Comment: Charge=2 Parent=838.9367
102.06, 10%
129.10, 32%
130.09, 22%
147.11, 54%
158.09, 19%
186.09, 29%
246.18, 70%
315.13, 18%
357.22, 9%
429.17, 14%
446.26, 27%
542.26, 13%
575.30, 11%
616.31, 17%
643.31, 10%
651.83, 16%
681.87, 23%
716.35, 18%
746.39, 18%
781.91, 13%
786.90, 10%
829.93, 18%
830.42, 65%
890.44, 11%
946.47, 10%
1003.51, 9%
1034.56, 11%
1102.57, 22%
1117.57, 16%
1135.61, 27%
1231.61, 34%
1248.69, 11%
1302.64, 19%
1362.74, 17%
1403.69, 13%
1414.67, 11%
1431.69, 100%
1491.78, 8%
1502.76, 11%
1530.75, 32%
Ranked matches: {"NAENLTFRGVEAEVK": "99%"}
Elemental formula: C72H117N21O25
Calculated mass: 1675.8529 Da
Explained intensity: 95%
Backbone bonds with an ion: 12 of 14
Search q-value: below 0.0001
Source protein: Dihydrolipoyllysine-residue succinyltransferase component of 2-oxoglutarate dehydrogenase complex (Celly_1821, F0RC10)
Measured neutral mass: 1675.859 Da
Order not fixed by the main ion series: F7-R8, G9-V10
Peak labels:
102.06, 10% [immonium E]
129.10, 32% [y1-18]
130.09, 22% [y1-17]
147.11, 54% [y1]
158.09, 19% [a2]
186.09, 29% [b2]
246.18, 70% [y2]
315.13, 18% [b3]
357.22, 9% [y3-18]
429.17, 14% [b4]
446.26, 27% [y4]
542.26, 13% [b5]
575.30, 11% [y5]
616.31, 17% [b11(2+)]
643.31, 10% [b6]
651.83, 16% [b12(2+)]
681.87, 23% [y12(2+)]
716.35, 18% [b13(2+)]
746.39, 18% [y13(2+)]
781.91, 13% [y14(2+)]
786.90, 10% [?]
829.93, 18% [p-18(2+)]
830.42, 65% [p-17(2+)]
890.44, 11% [?]
946.47, 10% [b8]
1003.51, 9% [?]
1034.56, 11% [y9]
1102.57, 22% [b10]
1117.57, 16% [?]
1135.61, 27% [y10]
1231.61, 34% [b11]
1248.69, 11% [y11]
1302.64, 19% [b12]
1362.74, 17% [y12]
1403.69, 13% [a13]
1414.67, 11% [b13-17]
1431.69, 100% [b13]
1491.78, 8% [y13]
1502.76, 11% [a14]
1530.75, 32% [b14]

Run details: Organisms in this study: Cellulophaga lytica and Pseudosulfitobacter pseudonitzschiae. Sample conditions: material: cells from agar colonies; medium: RMAR agar (1.2% agar). Digest: trypsin. Instrument: Orbitrap Exploris 480 (fragmentation by HCD).